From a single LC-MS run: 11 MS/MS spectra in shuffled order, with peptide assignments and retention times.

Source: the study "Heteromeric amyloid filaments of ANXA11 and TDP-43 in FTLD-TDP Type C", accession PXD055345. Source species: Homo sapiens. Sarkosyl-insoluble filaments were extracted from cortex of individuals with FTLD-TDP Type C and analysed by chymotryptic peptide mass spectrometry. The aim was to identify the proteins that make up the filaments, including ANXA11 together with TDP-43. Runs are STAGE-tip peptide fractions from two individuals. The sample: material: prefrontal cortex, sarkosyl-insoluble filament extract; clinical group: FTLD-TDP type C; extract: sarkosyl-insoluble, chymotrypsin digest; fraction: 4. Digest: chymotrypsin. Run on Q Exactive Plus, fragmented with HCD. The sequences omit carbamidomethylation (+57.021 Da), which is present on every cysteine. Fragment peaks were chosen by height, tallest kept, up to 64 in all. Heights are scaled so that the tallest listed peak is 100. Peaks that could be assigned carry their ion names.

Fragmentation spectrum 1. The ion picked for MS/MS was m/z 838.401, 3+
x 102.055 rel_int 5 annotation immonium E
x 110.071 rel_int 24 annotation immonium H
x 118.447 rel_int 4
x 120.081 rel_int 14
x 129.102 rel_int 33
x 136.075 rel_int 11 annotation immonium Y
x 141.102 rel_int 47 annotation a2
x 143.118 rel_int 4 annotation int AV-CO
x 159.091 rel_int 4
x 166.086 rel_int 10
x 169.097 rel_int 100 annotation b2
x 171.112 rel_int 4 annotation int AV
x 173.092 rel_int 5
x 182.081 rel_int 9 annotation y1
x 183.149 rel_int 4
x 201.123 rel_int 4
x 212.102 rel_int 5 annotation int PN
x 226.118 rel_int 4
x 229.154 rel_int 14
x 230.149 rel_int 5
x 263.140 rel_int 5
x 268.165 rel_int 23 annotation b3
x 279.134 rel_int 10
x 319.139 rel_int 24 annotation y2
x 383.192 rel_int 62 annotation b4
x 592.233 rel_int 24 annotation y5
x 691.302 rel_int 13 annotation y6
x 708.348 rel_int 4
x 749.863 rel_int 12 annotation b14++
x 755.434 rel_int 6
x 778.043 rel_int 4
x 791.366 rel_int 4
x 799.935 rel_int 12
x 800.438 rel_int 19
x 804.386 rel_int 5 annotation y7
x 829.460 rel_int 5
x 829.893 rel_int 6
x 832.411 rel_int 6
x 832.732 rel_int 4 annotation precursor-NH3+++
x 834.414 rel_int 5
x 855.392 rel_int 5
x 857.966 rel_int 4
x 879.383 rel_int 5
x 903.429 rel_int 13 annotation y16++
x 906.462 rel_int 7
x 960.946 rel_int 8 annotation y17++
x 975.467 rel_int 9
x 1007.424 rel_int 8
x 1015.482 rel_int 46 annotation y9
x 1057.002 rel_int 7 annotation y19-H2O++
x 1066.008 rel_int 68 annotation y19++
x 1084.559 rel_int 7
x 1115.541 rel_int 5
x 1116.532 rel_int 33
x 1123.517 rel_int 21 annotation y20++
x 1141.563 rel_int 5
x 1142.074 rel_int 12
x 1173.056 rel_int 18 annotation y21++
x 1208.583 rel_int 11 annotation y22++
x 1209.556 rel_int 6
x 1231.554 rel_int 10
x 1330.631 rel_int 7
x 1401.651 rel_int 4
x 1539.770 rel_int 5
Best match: PAVDPLDSTSRIMDPNIVGSEHY (prob. 0.99)
RT: 92.1 min

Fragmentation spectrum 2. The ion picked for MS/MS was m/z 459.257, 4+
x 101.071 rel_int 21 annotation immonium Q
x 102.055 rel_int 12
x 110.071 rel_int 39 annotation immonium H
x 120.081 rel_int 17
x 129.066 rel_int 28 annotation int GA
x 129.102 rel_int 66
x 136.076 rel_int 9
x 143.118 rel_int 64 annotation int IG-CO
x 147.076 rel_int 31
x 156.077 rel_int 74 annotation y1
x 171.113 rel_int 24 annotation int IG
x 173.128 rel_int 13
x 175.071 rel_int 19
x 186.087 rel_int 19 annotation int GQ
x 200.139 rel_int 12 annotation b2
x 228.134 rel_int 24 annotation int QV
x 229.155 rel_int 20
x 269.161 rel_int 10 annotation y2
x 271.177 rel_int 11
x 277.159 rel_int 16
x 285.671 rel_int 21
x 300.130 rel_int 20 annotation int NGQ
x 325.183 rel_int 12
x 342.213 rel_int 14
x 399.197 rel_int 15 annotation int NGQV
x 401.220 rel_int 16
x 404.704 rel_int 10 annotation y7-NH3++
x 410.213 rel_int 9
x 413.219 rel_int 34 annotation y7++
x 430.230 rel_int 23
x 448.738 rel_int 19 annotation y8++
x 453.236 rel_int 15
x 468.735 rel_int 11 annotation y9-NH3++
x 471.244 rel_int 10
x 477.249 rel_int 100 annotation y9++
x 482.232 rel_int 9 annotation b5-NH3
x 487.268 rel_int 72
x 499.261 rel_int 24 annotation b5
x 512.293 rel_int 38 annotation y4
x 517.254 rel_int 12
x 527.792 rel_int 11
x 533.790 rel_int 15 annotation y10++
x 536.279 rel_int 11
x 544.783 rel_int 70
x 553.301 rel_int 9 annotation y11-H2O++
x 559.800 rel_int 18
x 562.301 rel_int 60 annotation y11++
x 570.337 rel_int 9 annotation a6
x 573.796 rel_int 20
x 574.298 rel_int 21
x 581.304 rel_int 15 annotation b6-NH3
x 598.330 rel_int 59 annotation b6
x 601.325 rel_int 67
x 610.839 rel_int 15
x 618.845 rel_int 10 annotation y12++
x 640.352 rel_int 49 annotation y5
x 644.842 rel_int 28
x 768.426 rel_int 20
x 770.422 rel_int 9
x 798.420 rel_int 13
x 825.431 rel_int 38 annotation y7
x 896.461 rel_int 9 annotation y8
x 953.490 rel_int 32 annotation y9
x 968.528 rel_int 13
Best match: AKNGQVIGIGAGQQSRIH (prob. 0.98)
RT: 35.7 min

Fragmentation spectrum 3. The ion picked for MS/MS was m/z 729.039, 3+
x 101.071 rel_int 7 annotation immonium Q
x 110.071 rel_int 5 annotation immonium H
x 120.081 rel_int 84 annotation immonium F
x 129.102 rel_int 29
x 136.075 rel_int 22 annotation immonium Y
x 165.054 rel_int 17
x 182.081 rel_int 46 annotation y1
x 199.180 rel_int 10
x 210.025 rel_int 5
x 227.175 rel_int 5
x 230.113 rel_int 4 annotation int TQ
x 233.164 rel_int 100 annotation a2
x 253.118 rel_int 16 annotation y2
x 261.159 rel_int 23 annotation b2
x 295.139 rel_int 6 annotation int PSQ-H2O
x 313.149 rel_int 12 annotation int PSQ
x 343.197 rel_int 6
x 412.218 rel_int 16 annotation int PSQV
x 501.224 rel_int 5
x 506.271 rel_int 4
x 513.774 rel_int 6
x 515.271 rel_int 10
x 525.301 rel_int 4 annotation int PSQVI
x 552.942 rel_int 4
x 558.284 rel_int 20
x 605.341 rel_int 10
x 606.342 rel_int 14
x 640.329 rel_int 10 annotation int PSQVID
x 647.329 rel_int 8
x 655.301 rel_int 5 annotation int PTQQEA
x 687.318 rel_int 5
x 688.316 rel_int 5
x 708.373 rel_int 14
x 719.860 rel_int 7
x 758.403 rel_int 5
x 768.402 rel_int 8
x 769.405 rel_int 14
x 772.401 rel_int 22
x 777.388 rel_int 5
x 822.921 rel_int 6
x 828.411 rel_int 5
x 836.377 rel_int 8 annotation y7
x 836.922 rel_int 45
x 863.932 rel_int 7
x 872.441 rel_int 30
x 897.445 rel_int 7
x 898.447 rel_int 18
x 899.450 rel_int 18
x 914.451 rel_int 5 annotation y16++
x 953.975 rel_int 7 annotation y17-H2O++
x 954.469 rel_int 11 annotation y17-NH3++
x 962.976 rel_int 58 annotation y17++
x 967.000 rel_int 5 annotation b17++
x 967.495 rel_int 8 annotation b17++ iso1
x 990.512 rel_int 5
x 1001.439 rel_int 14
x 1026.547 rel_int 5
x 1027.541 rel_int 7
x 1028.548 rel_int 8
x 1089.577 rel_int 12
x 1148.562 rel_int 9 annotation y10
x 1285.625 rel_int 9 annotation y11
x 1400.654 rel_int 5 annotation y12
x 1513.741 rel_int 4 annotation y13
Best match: FLPSQVIDHGRVPTQQEAY (prob. 0.99)
RT: 75.4 min

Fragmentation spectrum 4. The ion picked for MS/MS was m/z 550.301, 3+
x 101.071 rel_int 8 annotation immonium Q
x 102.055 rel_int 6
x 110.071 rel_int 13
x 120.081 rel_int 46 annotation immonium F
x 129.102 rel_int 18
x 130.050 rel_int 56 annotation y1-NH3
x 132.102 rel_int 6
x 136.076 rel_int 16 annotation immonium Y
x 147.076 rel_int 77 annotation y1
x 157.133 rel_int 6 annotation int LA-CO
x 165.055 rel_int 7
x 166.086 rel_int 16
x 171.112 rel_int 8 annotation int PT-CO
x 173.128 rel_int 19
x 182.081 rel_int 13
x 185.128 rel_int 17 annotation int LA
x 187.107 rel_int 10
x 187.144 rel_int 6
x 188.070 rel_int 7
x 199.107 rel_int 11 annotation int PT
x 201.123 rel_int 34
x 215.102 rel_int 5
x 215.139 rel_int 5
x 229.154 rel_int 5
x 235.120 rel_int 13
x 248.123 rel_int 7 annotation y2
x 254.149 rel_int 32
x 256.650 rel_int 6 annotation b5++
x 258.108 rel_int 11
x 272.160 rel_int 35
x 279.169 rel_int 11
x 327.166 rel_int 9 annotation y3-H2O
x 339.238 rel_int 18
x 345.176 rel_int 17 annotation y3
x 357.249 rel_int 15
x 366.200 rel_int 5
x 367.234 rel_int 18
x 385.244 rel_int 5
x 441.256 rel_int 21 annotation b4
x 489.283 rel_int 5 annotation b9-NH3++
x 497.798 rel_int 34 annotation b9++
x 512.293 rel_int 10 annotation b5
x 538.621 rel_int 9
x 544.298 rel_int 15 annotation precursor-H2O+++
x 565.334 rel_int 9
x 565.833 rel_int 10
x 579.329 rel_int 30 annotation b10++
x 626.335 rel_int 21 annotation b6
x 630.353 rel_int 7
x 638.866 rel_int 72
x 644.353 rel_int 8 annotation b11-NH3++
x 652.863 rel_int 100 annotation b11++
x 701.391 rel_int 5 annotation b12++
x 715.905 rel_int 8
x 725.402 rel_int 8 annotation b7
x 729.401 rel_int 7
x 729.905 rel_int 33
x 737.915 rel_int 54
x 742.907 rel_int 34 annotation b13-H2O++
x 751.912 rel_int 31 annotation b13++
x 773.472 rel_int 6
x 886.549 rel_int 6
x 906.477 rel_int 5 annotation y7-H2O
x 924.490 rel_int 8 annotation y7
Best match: RGNLANVIRYFPTQ (prob. 0.99)
RT: 87.3 min

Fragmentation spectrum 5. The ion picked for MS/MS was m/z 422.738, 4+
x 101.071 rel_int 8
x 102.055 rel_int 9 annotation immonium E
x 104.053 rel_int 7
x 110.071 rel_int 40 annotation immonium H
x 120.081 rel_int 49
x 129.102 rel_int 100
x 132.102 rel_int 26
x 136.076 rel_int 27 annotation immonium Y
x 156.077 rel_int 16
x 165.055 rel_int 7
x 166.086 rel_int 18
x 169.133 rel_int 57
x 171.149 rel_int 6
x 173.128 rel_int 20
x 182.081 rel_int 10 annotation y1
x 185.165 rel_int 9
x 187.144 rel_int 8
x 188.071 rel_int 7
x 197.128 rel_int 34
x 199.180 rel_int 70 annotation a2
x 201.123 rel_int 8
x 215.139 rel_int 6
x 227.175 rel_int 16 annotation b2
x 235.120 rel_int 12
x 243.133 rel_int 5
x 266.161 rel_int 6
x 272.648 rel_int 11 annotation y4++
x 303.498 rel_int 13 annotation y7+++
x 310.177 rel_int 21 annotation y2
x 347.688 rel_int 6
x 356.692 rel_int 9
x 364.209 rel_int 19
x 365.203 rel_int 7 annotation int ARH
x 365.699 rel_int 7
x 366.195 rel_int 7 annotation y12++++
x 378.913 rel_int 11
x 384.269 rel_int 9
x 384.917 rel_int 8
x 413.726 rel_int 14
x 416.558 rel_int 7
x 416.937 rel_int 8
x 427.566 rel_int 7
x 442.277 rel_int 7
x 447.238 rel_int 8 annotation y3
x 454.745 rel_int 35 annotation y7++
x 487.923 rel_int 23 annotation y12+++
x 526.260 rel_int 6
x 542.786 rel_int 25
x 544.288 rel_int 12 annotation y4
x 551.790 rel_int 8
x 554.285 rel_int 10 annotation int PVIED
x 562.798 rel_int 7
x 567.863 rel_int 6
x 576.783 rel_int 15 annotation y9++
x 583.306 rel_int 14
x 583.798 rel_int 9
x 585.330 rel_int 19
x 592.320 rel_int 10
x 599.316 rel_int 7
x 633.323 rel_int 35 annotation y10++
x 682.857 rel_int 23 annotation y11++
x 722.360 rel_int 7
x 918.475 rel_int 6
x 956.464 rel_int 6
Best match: IIPVIEDARHPHKY (prob. 0.99)
RT: 48.8 min

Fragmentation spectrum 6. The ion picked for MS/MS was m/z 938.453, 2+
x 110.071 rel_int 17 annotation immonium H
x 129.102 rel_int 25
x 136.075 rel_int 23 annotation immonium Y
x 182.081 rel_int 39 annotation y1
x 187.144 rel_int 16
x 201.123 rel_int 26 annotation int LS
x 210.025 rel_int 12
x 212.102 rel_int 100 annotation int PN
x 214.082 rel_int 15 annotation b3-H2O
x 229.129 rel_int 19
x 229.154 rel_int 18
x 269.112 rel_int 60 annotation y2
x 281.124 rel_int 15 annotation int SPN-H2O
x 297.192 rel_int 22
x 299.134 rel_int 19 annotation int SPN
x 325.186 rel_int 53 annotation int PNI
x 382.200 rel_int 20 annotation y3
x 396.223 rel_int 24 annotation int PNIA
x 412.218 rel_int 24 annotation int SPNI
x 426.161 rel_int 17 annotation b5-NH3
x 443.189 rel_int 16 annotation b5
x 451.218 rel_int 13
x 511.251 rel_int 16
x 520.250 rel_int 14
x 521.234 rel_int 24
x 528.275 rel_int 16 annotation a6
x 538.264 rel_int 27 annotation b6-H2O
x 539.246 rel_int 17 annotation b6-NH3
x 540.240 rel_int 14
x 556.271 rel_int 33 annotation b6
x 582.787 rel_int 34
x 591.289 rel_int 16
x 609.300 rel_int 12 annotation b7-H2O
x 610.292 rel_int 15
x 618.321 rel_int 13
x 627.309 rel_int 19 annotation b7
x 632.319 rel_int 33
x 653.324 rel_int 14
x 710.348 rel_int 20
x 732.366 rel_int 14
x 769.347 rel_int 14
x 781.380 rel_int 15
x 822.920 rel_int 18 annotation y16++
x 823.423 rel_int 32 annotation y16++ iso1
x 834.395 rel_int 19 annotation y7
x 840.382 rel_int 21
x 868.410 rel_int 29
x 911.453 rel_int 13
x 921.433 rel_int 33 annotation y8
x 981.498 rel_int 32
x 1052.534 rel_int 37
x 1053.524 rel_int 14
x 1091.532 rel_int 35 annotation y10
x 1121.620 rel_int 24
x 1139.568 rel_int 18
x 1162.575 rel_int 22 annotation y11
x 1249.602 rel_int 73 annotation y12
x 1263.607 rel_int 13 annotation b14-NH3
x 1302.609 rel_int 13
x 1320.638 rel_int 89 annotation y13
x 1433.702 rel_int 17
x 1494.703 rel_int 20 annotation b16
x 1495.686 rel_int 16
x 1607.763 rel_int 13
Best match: GSSPNIASAGLSHTDVLSY (prob. 0.99)
RT: 86.0 min

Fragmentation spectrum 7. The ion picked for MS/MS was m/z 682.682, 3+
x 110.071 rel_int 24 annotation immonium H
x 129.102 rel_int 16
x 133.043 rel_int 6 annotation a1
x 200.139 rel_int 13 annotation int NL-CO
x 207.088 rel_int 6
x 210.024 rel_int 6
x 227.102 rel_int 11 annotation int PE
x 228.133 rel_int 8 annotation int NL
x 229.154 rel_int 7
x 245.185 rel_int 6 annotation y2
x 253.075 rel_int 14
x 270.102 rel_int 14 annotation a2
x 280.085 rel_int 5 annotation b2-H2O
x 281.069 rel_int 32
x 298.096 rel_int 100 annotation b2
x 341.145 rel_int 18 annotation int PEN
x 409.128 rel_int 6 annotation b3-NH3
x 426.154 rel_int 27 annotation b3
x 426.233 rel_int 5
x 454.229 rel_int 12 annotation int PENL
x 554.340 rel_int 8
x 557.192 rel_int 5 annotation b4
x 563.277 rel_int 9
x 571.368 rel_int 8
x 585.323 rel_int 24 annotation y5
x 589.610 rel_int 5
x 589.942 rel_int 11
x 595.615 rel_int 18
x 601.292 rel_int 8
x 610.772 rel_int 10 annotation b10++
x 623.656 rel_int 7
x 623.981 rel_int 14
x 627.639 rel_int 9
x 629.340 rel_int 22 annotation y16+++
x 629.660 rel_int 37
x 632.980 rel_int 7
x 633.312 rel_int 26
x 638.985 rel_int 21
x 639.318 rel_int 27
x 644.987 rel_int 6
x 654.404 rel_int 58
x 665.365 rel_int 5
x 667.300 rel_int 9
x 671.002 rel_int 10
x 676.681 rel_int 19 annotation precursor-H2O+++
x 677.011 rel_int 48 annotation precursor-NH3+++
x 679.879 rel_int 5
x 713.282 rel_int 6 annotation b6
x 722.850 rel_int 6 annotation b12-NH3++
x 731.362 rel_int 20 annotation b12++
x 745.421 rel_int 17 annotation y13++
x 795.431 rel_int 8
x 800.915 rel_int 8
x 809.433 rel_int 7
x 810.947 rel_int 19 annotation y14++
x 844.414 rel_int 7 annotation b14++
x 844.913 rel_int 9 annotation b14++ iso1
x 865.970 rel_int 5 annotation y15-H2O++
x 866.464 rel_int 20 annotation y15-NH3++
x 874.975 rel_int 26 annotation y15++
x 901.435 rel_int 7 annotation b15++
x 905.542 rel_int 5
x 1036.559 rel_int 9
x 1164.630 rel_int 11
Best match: CHQMGVVHRDLKPENLL (prob. 0.99)
RT: 62.4 min

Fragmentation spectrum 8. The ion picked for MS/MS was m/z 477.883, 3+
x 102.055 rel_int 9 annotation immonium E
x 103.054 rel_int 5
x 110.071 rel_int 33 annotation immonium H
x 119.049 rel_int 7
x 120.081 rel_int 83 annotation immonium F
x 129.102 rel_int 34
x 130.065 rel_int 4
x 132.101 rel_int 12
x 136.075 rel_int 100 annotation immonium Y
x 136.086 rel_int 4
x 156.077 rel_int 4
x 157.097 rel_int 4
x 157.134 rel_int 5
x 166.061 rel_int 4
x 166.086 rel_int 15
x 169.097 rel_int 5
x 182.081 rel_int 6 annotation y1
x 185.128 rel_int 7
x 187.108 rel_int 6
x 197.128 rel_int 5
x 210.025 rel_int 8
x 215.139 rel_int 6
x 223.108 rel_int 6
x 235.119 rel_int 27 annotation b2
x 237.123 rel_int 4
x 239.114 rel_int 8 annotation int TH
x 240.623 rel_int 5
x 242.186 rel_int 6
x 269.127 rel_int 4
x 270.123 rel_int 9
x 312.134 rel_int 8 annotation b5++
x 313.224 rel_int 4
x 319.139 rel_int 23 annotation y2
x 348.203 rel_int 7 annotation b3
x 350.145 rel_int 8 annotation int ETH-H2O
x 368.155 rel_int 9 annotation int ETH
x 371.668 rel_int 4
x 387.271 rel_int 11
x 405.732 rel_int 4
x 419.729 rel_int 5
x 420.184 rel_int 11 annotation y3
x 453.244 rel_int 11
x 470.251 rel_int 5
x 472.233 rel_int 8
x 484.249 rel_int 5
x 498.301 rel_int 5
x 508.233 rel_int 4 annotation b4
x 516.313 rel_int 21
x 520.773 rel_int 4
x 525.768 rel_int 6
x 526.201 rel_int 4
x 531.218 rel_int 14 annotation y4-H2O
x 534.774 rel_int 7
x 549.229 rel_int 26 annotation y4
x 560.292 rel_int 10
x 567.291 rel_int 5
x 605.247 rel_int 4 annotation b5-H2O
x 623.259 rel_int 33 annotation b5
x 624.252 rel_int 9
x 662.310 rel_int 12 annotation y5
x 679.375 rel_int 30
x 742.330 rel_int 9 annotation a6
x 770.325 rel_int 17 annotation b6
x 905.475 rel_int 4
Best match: PHLCDFIETHY (prob. 0.99)
RT: 80.7 min

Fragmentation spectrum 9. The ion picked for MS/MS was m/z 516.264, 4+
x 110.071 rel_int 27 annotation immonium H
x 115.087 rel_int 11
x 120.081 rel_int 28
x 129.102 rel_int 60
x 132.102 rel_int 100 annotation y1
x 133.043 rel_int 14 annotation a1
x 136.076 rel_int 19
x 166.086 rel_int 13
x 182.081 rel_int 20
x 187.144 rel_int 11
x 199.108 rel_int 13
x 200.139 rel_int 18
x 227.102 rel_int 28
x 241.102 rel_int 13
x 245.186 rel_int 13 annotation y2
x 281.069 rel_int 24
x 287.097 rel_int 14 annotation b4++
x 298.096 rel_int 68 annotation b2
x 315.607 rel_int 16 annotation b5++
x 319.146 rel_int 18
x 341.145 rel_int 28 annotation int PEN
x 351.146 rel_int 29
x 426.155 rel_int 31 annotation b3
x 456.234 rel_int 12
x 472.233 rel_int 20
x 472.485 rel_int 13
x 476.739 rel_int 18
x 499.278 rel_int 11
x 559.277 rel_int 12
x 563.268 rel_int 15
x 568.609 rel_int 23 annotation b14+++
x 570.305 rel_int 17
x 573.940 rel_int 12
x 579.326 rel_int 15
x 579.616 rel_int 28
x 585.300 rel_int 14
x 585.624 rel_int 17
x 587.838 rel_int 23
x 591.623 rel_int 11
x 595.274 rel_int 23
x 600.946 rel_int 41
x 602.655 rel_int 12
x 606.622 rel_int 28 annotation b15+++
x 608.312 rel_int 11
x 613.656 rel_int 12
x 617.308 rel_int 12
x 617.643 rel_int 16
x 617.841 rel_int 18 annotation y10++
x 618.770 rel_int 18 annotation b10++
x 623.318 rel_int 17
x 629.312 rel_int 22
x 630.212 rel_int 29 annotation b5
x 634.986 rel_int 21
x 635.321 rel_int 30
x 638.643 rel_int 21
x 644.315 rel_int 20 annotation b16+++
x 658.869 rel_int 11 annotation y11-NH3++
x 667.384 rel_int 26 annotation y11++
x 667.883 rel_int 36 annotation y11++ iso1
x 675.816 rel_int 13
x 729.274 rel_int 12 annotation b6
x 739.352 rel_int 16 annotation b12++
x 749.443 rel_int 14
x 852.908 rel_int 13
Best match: CHQM(ox)GVVHRDLKPENLL (prob. 0.99)
RT: 53.7 min

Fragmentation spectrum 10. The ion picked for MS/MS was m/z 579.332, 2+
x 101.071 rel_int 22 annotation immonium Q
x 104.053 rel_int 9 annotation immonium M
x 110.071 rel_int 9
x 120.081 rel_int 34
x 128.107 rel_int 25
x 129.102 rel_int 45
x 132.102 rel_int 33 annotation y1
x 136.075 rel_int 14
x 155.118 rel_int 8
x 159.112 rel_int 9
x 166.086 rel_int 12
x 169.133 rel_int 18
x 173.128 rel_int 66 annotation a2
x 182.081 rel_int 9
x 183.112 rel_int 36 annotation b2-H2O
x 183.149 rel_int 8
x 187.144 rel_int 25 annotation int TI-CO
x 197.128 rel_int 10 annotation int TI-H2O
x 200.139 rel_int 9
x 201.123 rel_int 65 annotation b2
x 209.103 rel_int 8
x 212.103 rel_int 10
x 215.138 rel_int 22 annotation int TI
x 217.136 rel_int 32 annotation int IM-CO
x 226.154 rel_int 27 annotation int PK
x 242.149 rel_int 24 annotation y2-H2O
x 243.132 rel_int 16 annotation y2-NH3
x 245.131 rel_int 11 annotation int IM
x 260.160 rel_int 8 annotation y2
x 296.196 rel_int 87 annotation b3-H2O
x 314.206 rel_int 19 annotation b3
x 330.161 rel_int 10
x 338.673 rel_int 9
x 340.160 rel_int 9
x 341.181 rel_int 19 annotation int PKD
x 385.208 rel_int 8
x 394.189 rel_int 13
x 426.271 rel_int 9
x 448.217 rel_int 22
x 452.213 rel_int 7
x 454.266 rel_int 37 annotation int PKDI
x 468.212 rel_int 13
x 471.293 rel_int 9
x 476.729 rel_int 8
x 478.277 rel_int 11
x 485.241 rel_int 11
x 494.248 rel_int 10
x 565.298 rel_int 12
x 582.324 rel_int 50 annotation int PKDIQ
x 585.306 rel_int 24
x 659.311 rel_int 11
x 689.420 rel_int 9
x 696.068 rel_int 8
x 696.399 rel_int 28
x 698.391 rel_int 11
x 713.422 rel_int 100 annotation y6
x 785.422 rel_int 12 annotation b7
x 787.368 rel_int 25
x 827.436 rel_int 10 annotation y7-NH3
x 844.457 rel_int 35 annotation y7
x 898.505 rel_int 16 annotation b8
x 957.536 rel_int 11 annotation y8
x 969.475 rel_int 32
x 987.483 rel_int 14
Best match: VTIMPKDIQL (prob. 0.99)
RT: 90.2 min

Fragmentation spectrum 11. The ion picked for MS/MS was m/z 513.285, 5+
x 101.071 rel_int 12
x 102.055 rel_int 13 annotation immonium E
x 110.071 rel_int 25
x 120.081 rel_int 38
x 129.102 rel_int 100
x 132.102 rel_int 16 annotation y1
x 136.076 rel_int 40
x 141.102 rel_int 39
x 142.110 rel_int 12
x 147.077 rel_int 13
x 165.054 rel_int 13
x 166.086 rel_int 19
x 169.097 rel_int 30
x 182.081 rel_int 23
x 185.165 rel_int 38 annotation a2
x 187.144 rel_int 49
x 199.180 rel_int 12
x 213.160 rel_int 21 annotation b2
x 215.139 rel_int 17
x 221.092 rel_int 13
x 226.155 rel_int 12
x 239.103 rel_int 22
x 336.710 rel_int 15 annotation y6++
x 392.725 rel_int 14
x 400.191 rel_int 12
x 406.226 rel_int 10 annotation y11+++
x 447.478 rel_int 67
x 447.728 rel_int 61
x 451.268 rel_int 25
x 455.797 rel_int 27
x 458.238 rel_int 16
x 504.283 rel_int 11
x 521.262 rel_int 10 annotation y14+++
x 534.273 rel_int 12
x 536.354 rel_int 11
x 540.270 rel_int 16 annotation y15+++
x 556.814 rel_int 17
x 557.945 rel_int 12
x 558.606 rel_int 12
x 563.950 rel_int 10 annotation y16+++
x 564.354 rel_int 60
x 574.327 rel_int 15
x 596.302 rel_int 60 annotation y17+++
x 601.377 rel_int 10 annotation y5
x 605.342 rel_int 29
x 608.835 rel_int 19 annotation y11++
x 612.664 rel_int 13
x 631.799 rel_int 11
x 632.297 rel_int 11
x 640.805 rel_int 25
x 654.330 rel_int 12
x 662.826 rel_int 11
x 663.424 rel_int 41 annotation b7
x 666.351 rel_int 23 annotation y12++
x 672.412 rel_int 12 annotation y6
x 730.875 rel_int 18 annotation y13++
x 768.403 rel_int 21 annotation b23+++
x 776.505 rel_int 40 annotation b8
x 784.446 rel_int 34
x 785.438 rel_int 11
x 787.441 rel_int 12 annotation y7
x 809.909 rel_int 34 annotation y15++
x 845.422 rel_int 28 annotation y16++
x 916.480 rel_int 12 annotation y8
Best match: VLGPKPALPAGTEDTAKEDAANRKL (prob. 0.99)
RT: 54.9 min